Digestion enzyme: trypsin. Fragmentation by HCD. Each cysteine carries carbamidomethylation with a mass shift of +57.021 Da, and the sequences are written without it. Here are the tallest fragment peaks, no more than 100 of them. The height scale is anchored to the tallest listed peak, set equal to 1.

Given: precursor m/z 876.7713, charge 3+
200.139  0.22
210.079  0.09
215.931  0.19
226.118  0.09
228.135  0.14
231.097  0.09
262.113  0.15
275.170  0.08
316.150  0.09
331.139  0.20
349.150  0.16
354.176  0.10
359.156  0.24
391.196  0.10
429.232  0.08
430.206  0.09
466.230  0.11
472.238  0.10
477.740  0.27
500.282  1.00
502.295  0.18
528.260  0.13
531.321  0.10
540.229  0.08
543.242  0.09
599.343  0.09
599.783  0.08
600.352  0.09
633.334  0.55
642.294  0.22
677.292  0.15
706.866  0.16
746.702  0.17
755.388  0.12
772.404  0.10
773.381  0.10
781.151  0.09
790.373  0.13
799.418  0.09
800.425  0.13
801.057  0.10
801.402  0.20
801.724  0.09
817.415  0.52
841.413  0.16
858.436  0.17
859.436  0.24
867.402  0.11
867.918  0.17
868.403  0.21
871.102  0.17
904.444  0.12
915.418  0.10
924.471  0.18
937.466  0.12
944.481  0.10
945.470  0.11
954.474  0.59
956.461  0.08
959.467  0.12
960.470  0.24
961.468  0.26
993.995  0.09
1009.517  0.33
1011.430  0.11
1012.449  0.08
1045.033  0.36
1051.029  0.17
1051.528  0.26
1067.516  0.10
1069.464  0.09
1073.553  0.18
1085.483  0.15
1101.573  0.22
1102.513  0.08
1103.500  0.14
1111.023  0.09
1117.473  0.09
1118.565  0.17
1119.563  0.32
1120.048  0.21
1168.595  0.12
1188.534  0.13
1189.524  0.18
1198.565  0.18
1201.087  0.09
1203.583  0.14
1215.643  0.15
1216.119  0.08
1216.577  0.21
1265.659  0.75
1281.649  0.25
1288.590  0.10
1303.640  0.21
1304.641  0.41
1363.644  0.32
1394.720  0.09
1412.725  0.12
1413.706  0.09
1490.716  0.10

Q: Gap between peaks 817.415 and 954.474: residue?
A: The observed gap, 137.059, agrees with the residue mass of histidine (H), 137.059.

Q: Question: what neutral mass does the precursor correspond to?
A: The value is 2627.292 Da, the product of (m/z − 1.00728) and 3.

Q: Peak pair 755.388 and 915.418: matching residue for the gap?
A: The residue mass of cysteine (C) with carbamidomethylation is 160.031, which matches the gap of 160.030.

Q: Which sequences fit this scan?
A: NLYHNLCTSLFPTIHGNDEVKR
Posterior probability: 99%

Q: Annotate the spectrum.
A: 200.139 -> a2, 228.135 -> b2, 391.196 -> b3, 472.238 -> DEVK internal, 477.740 -> y8^2+, 528.260 -> b4, 531.321 -> y4, 543.242 -> b9-18^2+, 599.783 -> b10-18^2+, 633.334 -> y11^2+, 642.294 -> b5, 706.866 -> y12^2+, 746.702 -> y19^3+, 755.388 -> b6, 801.057 -> y20^3+, 817.415 -> y7, 871.102 -> precursor-17^3+, 915.418 -> b7, 937.466 -> y16^2+, 954.474 -> y8, 993.995 -> y17^2+, 1051.029 -> y18^2+, 1051.528 -> y18^2+ 13C, 1085.483 -> b9-18, 1103.500 -> b9, 1119.563 -> y19^2+, 1168.595 -> y10, 1198.565 -> b10-18, 1201.087 -> y20^2+, 1216.577 -> b10, 1265.659 -> y11, 1363.644 -> b11, 1394.720 -> y12-18, 1412.725 -> y12